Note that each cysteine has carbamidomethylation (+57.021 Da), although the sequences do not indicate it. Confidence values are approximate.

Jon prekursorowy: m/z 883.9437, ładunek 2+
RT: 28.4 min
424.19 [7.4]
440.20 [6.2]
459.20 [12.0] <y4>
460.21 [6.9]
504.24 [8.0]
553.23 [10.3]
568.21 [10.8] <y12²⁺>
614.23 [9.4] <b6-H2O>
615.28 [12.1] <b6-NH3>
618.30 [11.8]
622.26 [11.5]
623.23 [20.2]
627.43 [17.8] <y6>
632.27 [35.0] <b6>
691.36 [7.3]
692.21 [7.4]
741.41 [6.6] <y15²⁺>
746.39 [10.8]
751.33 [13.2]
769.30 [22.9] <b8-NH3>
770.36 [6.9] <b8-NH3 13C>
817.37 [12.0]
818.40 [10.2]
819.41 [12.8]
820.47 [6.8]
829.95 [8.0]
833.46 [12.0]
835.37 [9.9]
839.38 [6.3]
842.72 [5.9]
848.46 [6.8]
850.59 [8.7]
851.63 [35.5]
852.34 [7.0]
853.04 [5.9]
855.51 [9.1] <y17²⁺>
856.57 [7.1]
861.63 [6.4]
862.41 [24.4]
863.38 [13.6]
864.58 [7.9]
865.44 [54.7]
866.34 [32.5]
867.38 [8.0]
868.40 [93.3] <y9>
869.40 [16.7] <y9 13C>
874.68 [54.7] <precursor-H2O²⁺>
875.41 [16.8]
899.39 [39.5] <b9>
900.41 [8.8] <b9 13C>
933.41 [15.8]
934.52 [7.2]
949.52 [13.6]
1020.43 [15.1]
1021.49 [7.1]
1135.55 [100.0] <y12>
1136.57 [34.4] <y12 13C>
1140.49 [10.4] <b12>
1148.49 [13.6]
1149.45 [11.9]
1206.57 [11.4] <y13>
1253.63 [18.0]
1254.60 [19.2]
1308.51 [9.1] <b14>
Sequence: GDLM(ox)QAPGLPGSPAPQSK (confidence 90%)
Modifications: oxidation on M4 | Error: +3.4 ppm | Bonds covered: 7 of 17 | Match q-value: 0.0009 | Precursor neutral mass: 1765.873 Da | Peptide ends: one end was not made by the enzyme

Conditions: Recorded for this sample: run type: standard; material: synthetic tryptic peptide pool. Precursors were fragmented using CID; instrument: Orbitrap Fusion ETD. Fragment masses are of low resolution, good to about 0.5 m/z. Origin: chemical peptide synthesis.